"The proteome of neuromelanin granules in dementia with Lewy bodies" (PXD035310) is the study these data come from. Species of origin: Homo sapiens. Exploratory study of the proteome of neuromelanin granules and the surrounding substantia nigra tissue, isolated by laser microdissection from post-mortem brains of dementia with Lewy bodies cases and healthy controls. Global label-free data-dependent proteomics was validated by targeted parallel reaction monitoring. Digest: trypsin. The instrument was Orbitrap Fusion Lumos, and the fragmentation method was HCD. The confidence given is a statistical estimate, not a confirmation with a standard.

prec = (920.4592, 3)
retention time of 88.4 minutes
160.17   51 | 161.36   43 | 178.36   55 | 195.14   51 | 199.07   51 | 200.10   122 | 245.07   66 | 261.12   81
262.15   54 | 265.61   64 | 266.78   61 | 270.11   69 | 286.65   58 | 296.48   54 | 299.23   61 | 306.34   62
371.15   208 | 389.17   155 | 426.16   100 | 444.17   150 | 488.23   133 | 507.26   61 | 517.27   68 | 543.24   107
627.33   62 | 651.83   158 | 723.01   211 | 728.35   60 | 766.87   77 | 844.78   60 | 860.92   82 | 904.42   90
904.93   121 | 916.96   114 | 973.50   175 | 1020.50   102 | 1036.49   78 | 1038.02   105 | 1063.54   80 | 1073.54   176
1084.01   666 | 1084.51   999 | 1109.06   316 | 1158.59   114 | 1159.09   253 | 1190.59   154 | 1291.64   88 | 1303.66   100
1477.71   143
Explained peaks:
mz,ion
1190.59,y11
1291.64,y12 +T
1477.71,y14 +AD
916.96,y17²⁺ +LEI
973.50,y18²⁺ +I
1038.02,y19²⁺ +E
1073.54,y20²⁺ +A
1109.06,y21²⁺ +A
1158.59,y22²⁺ +V
245.07,b2 +ED
444.17,b4 +AQ
543.24,b5 +V
426.16,b4-H2O
1159.09,y22²⁺ iso1
Sequence: EDAQVAAEILEIADTPSGDKTSLETR
Reliability: 90%
Modified residues: none
Chemical formula: C115H191N31O47
Intensity explained: 31%
Cleavages seen: 10 of 25
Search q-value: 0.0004
Source protein: Annexin A6 (ANXA6, P08133)
Stretches of unproven order: E1-D2, A3-Q4, L10-I12, A13-D14, P16-R26